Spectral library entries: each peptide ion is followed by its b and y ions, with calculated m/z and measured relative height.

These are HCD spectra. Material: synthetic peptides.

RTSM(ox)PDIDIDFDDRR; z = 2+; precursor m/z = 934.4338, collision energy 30
175.1190; 1.00 (y1)
331.2201; 0.59 (y2)
446.2470; 0.30 (y3)
640.2993; 0.24 (y10^2)
704.3032; 0.27 (b6)
708.3423; 0.19 (y5)
847.3779; 0.30 (b14^2)
856.3832; 0.43 (y14^2)
932.4142; 0.32 (b8)
936.4534; 0.14 (y7)
1160.5253; 0.24 (b10)
1164.5643; 0.08 (y9)
1422.6206; 0.16 (b12)
1537.6475; 0.14 (b13)
1693.7487; 0.05 (b14)

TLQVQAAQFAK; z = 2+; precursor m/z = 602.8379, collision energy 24
147.1128; 0.13 (y1)
215.1390; 0.63 (b2)
218.1499; 0.11 (y2)
343.1976; 0.82 (b3)
365.2183; 0.20 (y3)
382.2085; 0.06 (y7^2)
431.7427; 0.01 (y8^2)
442.2660; 0.32 (b4)
493.2769; 0.22 (y4)
495.7720; 1.00 (y9^2)
552.3140; 0.14 (y10^2)
564.3140; 0.35 (y5)
570.3246; 0.09 (b5)
635.3511; 0.62 (y6)
641.3617; 0.08 (b6)
712.3988; 0.04 (b7)
763.4097; 0.88 (y7)
840.4574; 0.03 (b8)
862.4781; 0.96 (y8)
987.5258; 0.04 (b9)
990.5367; 0.71 (y9)
1058.5629; 0.04 (b10)

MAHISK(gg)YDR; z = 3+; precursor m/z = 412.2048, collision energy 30
175.1190; 0.37 (y1)
203.0849; 0.05 (b2)
227.1082; 0.03 (y3^2)
290.1459; 0.32 (y2)
340.1438; 0.60 (b3)
348.1772; 0.01 (y4^2)
391.7025; 0.02 (b6^2)
453.2092; 1.00 (y3)
516.7647; 0.18 (y7^2)
540.2599; 0.09 (b5)
552.2833; 0.19 (y8^2)
695.3471; 0.08 (y4)
782.3792; 0.34 (y5)
895.4632; 0.28 (y6)

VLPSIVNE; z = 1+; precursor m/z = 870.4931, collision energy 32
213.1598; 0.21 (b2)
262.1034; 0.23 (y2)
310.2125; 0.04 (b3)
361.1718; 0.14 (y3)
397.2445; 1.00 (b4)
474.2558; 0.05 (y4)
510.3286; 0.17 (b5)
561.2878; 0.02 (y5)
609.3970; 0.11 (b6)
658.3406; 0.86 (y6)
723.4399; 0.01 (b7)
771.4247; 0.05 (y7)

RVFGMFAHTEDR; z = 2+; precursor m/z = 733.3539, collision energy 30
175.1190; 1.00 (y1)
290.1459; 0.52 (y2)
403.2452; 0.03 (b3)
419.1885; 0.03 (y3)
473.7394; 0.06 (b8^2)
520.2361; 0.08 (y4)
524.2633; 0.09 (b9^2)
588.7845; 0.11 (b10^2)
605.7691; 0.06 (y10^2)
646.2980; 0.17 (b11^2)
655.3033; 0.08 (y11^2)
657.2951; 0.06 (y5)
728.3322; 0.08 (y6)
738.3755; 0.08 (b6)
809.4127; 0.18 (b7)
875.4006; 0.06 (y7)
946.4716; 0.11 (b8)
1063.4625; 0.09 (y9)
1176.5619; 0.31 (b10)
1210.5310; 0.20 (y10)
1291.5889; 0.72 (b11)
1309.5994; 0.34 (y11)

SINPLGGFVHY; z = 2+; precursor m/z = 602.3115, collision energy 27
182.0812; 0.03 (y1)
201.1234; 1.00 (b2)
315.1663; 0.74 (b3)
319.1401; 0.23 (y2)
396.7056; 0.05 (y7^2)
412.2191; 0.08 (b4)
418.2085; 0.06 (y3)
445.2320; 0.71 (y8^2)
502.2534; 0.93 (y9^2)
525.3031; 0.02 (b5)
565.2769; 0.03 (y4)
582.3246; 0.01 (b6)
622.2984; 0.09 (y5)
679.3198; 0.37 (y6)
792.4039; 0.10 (y7)
889.4567; 0.80 (y8)
1003.4996; 0.30 (y9)

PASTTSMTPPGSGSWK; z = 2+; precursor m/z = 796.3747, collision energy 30
147.1128; 0.03 (y1)
169.0972; 0.14 (b2)
256.1292; 0.12 (b3)
333.1921; 0.03 (y2)
357.1768; 0.06 (b4)
420.2242; 0.01 (y3)
458.2245; 0.04 (b5)
477.2456; 0.03 (y4)
545.2566; 0.04 (b6)
564.2776; 0.02 (y5)
621.2991; 0.04 (y6)
676.2971; 0.04 (b7)
718.3519; 0.11 (y7)
777.3447; 0.09 (b8)
815.4046; 1.00 (y8)
874.3975; 0.02 (b9)
916.4523; 0.29 (y9)
1047.4928; 0.13 (y10)
1134.5248; 0.22 (y11)
1235.5725; 0.12 (y12)
1336.6201; 0.06 (y13)
1423.6522; 0.09 (y14)
1494.6893; 0.03 (y15)

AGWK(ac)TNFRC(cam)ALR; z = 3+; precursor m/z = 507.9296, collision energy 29
129.0659; 0.04 (b2)
175.1190; 0.04 (y1)
315.1452; 0.03 (b3)
411.7238; 0.02 (y6^2)
468.7452; 0.06 (y7^2)
485.2507; 0.02 (b4)
502.2591; 0.02 (b8^2)
519.2708; 0.56 (y4)
604.3218; 1.00 (y9^2)
697.3615; 0.34 (y10^2)
725.8723; 0.38 (y11^2)

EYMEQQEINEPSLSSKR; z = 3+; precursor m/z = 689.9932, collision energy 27
175.1190; 0.08 (y1)
239.1426; 0.02 (y4^2)
293.1132; 0.35 (b2)
303.2139; 0.02 (y2)
339.2007; 0.01 (y6^2)
387.7271; 0.53 (y7^2)
390.2459; 0.05 (y3)
424.1537; 0.06 (b3)
452.2484; 0.05 (y8^2)
477.2780; 0.16 (y4)
509.2698; 0.23 (y9^2)
553.1963; 0.03 (b4)
565.8118; 0.24 (y10^2)
590.3621; 0.07 (y5)
630.3331; 0.31 (y11^2)
677.3940; 0.11 (y6)
681.2549; 0.03 (b5)
694.3624; 0.44 (y12^2)
758.3917; 0.41 (y13^2)
774.4468; 1.00 (y7)
809.3134; 0.04 (b6)
822.9130; 0.57 (y14^2)
888.4332; 0.59 (y15^2)
903.4894; 0.15 (y8)
938.3560; 0.06 (b7)
969.9649; 0.03 (y16^2)
1017.5323; 0.32 (y9)
1051.4401; 0.02 (b8)
1130.6165; 0.10 (y10)
1259.6591; 0.06 (y11)
1387.7175; 0.02 (y12)

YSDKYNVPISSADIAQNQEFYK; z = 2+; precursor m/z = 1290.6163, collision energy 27
310.1761; 0.06 (y2)
457.2445; 0.06 (y3)
494.2245; 0.09 (b4)
586.2871; 0.03 (y4)
657.2878; 0.15 (b5)
707.3359; 0.06 (y12^2)
714.3457; 0.03 (y5)
771.3308; 0.15 (b6)
828.3887; 0.09 (y6)
870.3992; 1.00 (b7)
956.4472; 0.06 (y7)
1027.4844; 0.12 (y8)
1080.5360; 0.09 (b9)
1108.0552; 0.09 (y19^2)
1140.5684; 0.12 (y9)
1165.5686; 0.03 (y20^2)
1254.6001; 0.03 (b11)
1255.5953; 0.09 (y10)
1326.6324; 0.06 (y11)
1413.6644; 0.06 (y12)
1440.6642; 0.06 (b13)
1500.6965; 0.12 (y13)
1553.7482; 0.06 (b14)
1710.8334; 0.74 (y15)
1809.9017; 0.03 (y16)
1923.9447; 0.03 (y17)

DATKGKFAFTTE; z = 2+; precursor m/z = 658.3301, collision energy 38
148.0604; 0.90 (y1)
187.0713; 0.66 (b2)
249.1081; 1.00 (y2)
288.1190; 0.30 (b3)
350.1558; 0.07 (y3)
410.2216; 0.06 (b8^2)
416.2140; 0.11 (b4)
422.2160; 0.03 (y7^2)
473.2354; 0.13 (b5)
534.2797; 0.03 (b10^2)
565.2980; 0.03 (y10^2)
601.3304; 0.12 (b6)
748.3988; 0.10 (b7)
819.4359; 0.13 (b8)
900.4462; 0.08 (y8)
966.5043; 0.09 (b9)
1028.5411; 0.05 (y9)
1067.5520; 0.04 (b10)

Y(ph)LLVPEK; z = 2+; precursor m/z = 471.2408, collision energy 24
147.1128; 0.08 (y1)
276.1554; 0.02 (y2)
357.1210; 0.40 (b2)
373.2082; 1.00 (y3)
470.2051; 0.42 (b3)
472.2766; 0.62 (y4)
569.2735; 0.07 (b4)
585.3607; 0.35 (y5)
698.4447; 0.03 (y6)

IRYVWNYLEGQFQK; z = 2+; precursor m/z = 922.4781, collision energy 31
147.1128; 0.50 (y1)
275.1714; 0.50 (y2)
422.2398; 0.60 (y3)
532.3242; 0.30 (b4)
607.3198; 0.70 (y5)
718.4035; 0.30 (b5)
736.3624; 0.30 (y6)
832.4464; 0.40 (b6)
849.4465; 0.40 (y7)
995.5098; 0.50 (b7)
1108.5939; 0.70 (b8)
1126.5527; 0.20 (y9)
1237.6365; 1.00 (b9)
1294.6578; 0.40 (b10)
1312.6321; 0.20 (y10)
1422.7164; 0.90 (b11)
1569.7849; 0.40 (b12)